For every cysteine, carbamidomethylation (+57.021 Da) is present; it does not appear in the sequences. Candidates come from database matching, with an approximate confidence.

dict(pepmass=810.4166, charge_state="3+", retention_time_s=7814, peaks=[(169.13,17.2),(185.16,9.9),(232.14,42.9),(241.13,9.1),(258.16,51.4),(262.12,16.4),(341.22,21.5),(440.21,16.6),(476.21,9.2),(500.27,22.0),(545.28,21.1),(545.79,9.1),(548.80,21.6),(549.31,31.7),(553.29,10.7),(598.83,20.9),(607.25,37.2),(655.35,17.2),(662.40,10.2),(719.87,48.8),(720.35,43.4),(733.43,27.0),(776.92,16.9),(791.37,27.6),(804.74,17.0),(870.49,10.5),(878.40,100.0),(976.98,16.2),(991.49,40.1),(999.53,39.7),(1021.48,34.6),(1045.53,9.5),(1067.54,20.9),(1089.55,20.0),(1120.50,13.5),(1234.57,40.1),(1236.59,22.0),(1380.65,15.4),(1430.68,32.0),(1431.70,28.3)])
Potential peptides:
- VLQHALAHEPVNELSALMEDGR 0.99
Modified residues: none
Theoretical neutral mass: 2428.2169 Da
Matched intensity: 62%
Protein match: Tetratricopeptide repeat protein 21B (TTC21B, Q7Z4L5)
Observed mass: 2428.228 Da
Stretches of unproven order: V1-Q3, H4-A5, A16-L17, E19-D20, G21-R22
Peak annotations: 185.16 [a2] | 232.14 [y2] | 341.22 [b3] | 440.21 [int(EPVN)] | 476.21 [y4] | 500.27 [b9(2+)] | 548.80 [b10(2+)] | 549.31 [b5] | 553.29 [int(PVNEL)] | 607.25 [y5] | 655.35 [b12(2+)] | 662.40 [b6] | 719.87 [b13(2+)] | 733.43 [b7] | 791.37 [y7] | 804.74 [prec-17(3+)] | 870.49 [b8] | 878.40 [y8] | 991.49 [y9] | 999.53 [b9] | 1234.57 [y11] | 1430.68 [y13]

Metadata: Sampled organism(s): Homo sapiens. Experimental condition: strain: LoVo. For digestion, trypsin was used. The fragmentation method was HCD.